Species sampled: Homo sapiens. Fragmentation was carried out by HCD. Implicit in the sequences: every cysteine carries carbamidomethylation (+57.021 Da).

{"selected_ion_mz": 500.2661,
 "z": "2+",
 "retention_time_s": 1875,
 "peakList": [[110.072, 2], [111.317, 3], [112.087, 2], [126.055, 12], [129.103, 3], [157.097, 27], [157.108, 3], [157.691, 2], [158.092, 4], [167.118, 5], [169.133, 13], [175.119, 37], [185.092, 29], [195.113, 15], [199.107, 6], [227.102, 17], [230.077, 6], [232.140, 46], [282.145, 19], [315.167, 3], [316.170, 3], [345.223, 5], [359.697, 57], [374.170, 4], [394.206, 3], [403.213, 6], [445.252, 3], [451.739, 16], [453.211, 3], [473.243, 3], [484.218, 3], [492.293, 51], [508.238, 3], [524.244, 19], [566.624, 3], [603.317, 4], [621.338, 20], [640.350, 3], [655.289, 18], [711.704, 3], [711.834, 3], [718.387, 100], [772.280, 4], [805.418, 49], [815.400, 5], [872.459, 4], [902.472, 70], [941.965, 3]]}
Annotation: y1 +R 175.119 | y3 +VA 345.223 | y4 +F 492.293 | y5 +E 621.338 | y6 +P 718.387 | y6^2 359.697 | y7 +S 805.418 | y7^2 403.213 | y8 +P 902.472 | y8^2 451.739 | b2 +PP 195.113 | b3 +S 282.145 | b5 +PE 508.238 | y1-H2O 157.108 | y1-NH3 158.092 | y7-H2O^2 394.206 | a2 167.118 | int(PS-CO) 157.097 | int(PS) 185.092 | int(PE-CO) 199.107 | int(PE) 227.102 | int(PEF) 374.170 | Imm-R-NH3 112.087
Assignment: PPSPEFVAR
Confidence in the match: very high
Formula: C46H70N12O13; Bonds covered: 7 of 8; Protein match: Guanidino acid hydrolase, mitochondrial (AGMAT, Q9BSE5); Residues: 44-52; Residues whose order the peaks leave open: V7-A8